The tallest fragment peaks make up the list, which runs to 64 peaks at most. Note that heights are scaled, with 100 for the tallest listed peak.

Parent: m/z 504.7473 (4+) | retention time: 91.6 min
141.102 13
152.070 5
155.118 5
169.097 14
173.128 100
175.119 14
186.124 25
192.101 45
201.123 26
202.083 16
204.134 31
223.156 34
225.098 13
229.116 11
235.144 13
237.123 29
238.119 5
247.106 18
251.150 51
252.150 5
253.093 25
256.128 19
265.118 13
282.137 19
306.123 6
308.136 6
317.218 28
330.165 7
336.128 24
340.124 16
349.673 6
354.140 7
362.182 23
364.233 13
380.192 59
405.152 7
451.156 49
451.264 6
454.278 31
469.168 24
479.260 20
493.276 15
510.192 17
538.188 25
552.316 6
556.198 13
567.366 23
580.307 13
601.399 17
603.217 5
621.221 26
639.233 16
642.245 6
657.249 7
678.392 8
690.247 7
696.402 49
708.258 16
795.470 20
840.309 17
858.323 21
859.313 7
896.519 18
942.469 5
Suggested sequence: ESHDSTSNVYTVELHIGK - 99%
Formula: C86H134N24O32
Error: +0.2 ppm
Intensity explained: 48%
From protein: Myosin-binding protein C, fast-type (Mybpc2, Q5XKE0)
Position in protein: 104-121
Protein's organism: Mus musculus
Order not shown by the fragments: E1-H3, S7-N8, V9-Y10, G17-K18
Annotation: int(ELH) 380.192, y6 696.402, b4-H2O 451.156, y2 204.134, y4 454.278, y3 317.218, b5-H2O 538.188, y2-H2O 186.124, b3-H2O 336.128, b4 469.168, y5 567.366, int(ELH-H2O) 362.182, b8 858.323, y7 795.470, int(VELH) 479.260, y8 896.519, b8-H2O 840.309, b6-H2O 639.233, int(SHD) 340.124, int(ELHI) 493.276, b5 556.198, int(LHI) 364.233, y6-H2O 678.392, b3 354.140, b6 657.249, int(TVE) 330.165

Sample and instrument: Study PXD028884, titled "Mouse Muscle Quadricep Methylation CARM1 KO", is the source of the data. Organism of origin: Mus musculus. The sample was digested using trypsin. Recorded with HCD fragmentation (instrument: Q Exactive HF).